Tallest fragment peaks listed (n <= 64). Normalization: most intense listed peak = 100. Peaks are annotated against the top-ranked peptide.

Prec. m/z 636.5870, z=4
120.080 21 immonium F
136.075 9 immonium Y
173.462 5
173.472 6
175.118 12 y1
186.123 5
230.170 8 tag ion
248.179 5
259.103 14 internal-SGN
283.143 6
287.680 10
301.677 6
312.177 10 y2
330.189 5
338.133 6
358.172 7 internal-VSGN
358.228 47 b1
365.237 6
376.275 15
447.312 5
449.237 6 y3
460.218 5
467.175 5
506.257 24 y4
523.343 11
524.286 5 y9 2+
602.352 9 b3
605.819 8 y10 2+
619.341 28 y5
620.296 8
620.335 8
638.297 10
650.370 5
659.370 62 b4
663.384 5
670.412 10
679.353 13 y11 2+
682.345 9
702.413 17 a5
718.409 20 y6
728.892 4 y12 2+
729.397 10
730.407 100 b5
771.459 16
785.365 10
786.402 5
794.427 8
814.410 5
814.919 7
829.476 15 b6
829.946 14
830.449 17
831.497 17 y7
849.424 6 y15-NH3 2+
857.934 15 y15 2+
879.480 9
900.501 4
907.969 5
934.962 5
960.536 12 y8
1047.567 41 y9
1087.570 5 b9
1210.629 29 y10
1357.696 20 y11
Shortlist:
- (+229.16)-QPFGAVSGNVFYSELVLGHHR (99%)
Monoisotopic mass: 2542.3284 Da | Precursor mass error: -3.7 ppm | Matched intensity: 68% | Bond coverage: 17 of 20 | From protein: Peptide hydrolase (CTHT_0037000, G0S7N9) | Protein positions: 121-141 | Taxon: Chaetomium thermophilum

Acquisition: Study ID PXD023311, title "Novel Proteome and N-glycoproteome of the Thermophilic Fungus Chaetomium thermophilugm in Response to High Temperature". The sample analysed here came from Thermochaetoides thermophila. Conditions of this sample: strain: CGMCC 3.17990; material: mycelium; medium: CCM medium; time: 3 days growth; temperature: 30, 50 and 55 °C mixed in one TMT set; fraction: 6. The peptides come from proteins digested with trypsin. The instrument in this experiment was Q Exactive Plus; ions were fragmented by HCD.